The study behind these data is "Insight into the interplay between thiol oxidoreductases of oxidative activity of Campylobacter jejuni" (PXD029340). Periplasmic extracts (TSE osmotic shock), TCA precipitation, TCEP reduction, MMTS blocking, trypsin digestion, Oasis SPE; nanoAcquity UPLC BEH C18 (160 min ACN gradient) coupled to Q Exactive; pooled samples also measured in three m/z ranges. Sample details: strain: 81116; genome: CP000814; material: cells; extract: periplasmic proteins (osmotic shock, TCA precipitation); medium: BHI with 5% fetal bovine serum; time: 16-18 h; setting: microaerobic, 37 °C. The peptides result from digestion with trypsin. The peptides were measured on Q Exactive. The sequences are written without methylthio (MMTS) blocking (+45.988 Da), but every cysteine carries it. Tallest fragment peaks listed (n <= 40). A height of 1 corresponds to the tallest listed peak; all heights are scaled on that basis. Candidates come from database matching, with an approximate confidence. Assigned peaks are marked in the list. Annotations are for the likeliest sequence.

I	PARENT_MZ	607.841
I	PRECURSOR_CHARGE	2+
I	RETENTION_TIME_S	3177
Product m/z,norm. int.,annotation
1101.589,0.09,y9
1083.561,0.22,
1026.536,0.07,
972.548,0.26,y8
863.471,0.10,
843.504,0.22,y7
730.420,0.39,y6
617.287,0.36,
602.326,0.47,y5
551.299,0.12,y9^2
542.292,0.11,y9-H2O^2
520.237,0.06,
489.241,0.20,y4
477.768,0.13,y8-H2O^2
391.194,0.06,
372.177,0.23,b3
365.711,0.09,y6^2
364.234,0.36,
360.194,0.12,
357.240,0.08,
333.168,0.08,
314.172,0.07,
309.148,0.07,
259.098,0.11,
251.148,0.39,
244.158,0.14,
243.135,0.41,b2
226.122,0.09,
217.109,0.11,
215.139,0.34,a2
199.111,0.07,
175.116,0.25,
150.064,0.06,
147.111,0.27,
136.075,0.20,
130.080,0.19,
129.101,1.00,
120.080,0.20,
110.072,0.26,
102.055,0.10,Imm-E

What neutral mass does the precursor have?
First m/z − 1.00728, then × 2: 1213.667 Da.

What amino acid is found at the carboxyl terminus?
Residue: arginine (R).

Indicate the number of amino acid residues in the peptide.
10 residues long.

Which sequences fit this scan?
IEELKLENAR
Match confidence: 99%

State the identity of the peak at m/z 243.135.
m/z 243.135 is assigned as b2, that is, the first 2 residues (IE), charge 1+.